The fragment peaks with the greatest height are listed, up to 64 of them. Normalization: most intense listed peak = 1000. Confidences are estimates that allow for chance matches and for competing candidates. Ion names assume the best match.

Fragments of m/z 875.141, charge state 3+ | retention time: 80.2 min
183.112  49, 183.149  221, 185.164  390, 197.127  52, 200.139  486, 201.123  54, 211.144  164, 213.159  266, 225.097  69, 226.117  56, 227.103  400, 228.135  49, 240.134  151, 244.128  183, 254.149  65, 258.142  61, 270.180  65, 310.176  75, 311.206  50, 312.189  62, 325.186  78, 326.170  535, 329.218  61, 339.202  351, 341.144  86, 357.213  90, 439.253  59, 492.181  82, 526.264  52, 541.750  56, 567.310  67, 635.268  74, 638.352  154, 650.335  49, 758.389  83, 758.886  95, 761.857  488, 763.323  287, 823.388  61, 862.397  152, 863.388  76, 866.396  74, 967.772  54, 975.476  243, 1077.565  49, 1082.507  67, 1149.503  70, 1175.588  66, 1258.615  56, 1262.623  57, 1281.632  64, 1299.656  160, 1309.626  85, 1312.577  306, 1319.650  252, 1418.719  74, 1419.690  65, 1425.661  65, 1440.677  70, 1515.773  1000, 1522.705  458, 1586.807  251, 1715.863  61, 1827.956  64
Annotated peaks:
- a2, 185.16
- b2, 213.16
- internal VGS-H2O, 226.12
- internal GSL-H2O, 240.13
- internal VGS, 244.13
- internal PVG, 254.15
- internal GSL, 258.14
- b3, 270.18
- internal APVG, 325.19
- internal PEV, 326.17
- a4, 329.22
- b4-H2O, 339.20
- b4, 357.21
- internal LPEV, 439.25
- internal PEVLQ, 567.31
- y4, 635.27
- internal PEVLQA, 638.35
- y13++, 758.39
- y13++ 13C, 758.89
- y5, 763.32
- y6, 862.40
- y7, 975.48
- y9, 1175.59
- y10, 1262.62
- y11, 1319.65
- y12, 1418.72
- y13, 1515.77
- y14, 1586.81
- y16, 1827.96
Best candidate: IVGSLPEVLQAPVGSSILVQC[+57.0215]HYR as its M+1 isotope (0.90)
Modifications: carbamidomethylation on C21; Protein match: Trem-like transcript 1 protein (TREML1, Q86YW5); Neutral mass: 2622.401 Da (M+1 peak)

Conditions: Sample organism: Homo sapiens. Recorded for this sample: clinical group: rheumatoid arthritis; material: CD19+ B cells; method: LC-MS/MS Q Exactive. Fragmentation mode: HCD.